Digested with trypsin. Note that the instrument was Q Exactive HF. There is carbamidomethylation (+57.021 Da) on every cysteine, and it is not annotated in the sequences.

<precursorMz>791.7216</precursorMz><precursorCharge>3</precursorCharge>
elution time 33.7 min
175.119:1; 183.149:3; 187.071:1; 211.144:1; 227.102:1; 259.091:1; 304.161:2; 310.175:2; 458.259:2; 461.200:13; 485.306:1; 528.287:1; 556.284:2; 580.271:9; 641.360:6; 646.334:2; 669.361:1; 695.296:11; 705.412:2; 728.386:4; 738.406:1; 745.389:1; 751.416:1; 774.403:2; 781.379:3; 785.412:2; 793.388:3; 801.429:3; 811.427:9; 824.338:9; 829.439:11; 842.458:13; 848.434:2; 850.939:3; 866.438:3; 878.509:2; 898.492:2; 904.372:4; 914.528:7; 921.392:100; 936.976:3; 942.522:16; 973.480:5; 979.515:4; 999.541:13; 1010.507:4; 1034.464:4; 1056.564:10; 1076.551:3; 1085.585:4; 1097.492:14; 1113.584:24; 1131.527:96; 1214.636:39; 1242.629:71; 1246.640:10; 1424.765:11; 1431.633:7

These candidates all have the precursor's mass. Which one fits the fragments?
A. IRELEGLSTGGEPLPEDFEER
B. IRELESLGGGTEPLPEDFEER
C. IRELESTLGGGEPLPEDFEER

Answer: C

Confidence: 99%
Identified fragments:
y(1)	175.119
y(2)	304.161
y(4)	580.271
y(5)	695.296
y(6)	824.338
y(7)	921.392
y(7) 2+	461.200
y(9)	1131.527
y(13)	1431.633
b(5)	641.360
b(6)	728.386
b(7)	829.439
b(8)	942.522
b(9)	999.541
b(10)	1056.564
b(11)	1113.584
b(12)	1242.629
y(7)-NH3	904.372
b(7)-H2O	811.427
a(8)	914.528
a(11)	1085.585
a(12)	1214.636
internal-PL-CO	183.149
internal-GE	187.071
internal-PL	211.144
internal-EP	227.102
internal-EE	259.091